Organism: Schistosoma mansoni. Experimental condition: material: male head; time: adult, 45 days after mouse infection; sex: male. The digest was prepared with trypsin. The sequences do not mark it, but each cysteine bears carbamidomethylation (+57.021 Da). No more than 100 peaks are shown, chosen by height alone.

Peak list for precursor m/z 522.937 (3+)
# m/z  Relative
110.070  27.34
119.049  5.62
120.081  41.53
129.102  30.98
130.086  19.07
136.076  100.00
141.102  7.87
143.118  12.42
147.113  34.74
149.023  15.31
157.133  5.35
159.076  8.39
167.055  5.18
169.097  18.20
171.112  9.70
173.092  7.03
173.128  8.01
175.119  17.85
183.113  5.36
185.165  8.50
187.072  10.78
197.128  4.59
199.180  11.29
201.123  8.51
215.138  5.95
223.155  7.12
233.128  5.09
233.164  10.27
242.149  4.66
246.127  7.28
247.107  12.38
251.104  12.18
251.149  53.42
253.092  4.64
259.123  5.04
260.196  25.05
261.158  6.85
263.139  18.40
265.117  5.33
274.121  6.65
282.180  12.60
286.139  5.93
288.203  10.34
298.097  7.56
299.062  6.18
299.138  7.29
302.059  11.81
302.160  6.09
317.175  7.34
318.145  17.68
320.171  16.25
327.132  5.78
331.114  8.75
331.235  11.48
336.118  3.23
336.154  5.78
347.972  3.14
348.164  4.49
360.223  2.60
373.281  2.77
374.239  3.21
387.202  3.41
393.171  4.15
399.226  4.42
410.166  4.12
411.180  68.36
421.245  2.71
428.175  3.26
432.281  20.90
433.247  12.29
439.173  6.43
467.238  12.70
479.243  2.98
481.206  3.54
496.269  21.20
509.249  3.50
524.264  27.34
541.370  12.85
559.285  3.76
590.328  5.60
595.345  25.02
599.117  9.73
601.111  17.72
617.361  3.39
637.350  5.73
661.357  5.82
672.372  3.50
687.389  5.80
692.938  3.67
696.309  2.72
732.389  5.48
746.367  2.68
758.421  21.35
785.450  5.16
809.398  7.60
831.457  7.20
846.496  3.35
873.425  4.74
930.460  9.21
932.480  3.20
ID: LHCLLGDYYTAIK [99%]
Chemical formula: C72H111N17O20S | Theoretical neutral mass: 1565.7912 Da | Intensity explained: 47% | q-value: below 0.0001 | Measured neutral mass: 1565.789 Da
Peak identities:
mz,ion
136.076,imm(Y)
411.180,b3
251.149,b2
147.113,y1
129.102,y1-H2O
110.070,imm(H)
524.264,internal HCLL
260.196,y2
595.345,y5
758.421,y6
432.281,y4
130.086,y1-NH3
318.145,internal YTA-H2O
331.235,y3
930.460,y8
809.398,b7
223.155,a2
286.139,internal LGD
336.154,internal YTA
637.350,b5
873.425,y7
399.226,internal LLGD
393.171,b3-H2O
336.118,internal GDY